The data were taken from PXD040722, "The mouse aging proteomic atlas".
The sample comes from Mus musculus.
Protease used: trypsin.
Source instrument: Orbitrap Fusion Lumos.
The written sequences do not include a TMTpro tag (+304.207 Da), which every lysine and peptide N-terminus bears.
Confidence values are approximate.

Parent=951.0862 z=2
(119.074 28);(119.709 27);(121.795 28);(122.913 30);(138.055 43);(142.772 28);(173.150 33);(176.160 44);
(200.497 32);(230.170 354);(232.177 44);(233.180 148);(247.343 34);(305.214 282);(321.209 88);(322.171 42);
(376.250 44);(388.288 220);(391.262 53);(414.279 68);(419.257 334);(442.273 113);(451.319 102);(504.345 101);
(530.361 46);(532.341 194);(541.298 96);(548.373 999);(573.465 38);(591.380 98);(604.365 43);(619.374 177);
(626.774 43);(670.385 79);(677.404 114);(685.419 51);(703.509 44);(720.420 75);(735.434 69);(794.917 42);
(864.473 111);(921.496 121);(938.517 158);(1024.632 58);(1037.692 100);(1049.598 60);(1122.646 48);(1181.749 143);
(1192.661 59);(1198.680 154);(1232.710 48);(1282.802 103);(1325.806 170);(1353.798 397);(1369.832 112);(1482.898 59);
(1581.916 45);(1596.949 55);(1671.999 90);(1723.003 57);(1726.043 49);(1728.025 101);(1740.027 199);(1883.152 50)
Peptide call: NLSTGSGKPK
Confidence in the match: secure, 99%
Calculated mass: 1900.1563 Da
Matched intensity: 55%
Bond coverage: 8 of 9
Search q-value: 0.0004
Order not shown by the fragments: G5-S6
Fragment ions: 451.319 y1; 548.373 y2; 1037.692 y4; 1181.749 y6; 591.380 y6(2+); 1282.802 y7; 1369.832 y8; 685.419 y8(2+); 419.257 b1; 532.341 b2; 619.374 b3; 720.420 b4; 864.473 b6; 921.496 b7; 1353.798 b8; 677.404 b8(2+); 530.361 y2-H2O; 391.262 a1; 504.345 a2; 1325.806 a8; 305.214 cleaved tag